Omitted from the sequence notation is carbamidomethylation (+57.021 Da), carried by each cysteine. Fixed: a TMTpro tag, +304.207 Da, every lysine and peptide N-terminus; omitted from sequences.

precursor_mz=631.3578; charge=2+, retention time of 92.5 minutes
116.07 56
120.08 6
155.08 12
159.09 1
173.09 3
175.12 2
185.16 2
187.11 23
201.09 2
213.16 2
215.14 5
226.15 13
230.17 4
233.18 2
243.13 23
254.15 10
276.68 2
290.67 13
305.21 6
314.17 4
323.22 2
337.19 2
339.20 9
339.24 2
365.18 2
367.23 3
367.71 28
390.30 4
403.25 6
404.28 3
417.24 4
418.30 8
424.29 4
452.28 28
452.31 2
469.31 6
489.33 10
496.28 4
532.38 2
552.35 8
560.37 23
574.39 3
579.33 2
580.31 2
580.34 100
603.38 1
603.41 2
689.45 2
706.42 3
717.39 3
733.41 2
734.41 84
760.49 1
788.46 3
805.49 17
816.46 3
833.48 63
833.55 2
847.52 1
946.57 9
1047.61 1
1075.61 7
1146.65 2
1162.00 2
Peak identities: y1 116.07, y2 187.11, b1 452.28, b2 580.34, b4 734.41, b5 833.48, b6 946.57, b7 1075.61, b8 1146.65, b4-NH3 717.39, b5-NH3 816.46, a1 424.29, a2 552.35, a4 706.42, a5 805.49, a7 1047.61, internal PG 155.08, internal EA-CO 173.09, internal VL-CO 185.16, internal EA 201.09, internal VL 213.16, internal LE-CO 215.14, internal LE 243.13, internal PGV 254.15, internal LEA 314.17, internal PGVL 367.23, internal PGVLE 496.28, imm(F) 120.08, intact tag 305.21
Assignment: FQPGVLEAP
Estimated confidence: high, 99%
Could also be: none close
Mods: only the fixed ones
Molecular formula: C53[13C]7H93N11[15N]2O16
Calculated monoisotopic mass: 1260.7039 Da
Precursor error: -2.2 ppm
Share of listed intensity explained: 74%
Bonds covered: 7 of 8
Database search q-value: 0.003
Protein match: Mitogen-activated protein kinase 3 (MAPK3, P27361)
Protein positions: 371-379
Neutral mass: 1260.701 Da
Residues the ladder does not order: P3-G4

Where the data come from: Sample species: Homo sapiens. Cleavage enzyme: trypsin. For these measurements the instrument was Orbitrap Exploris 480 and fragmentation was done by HCD.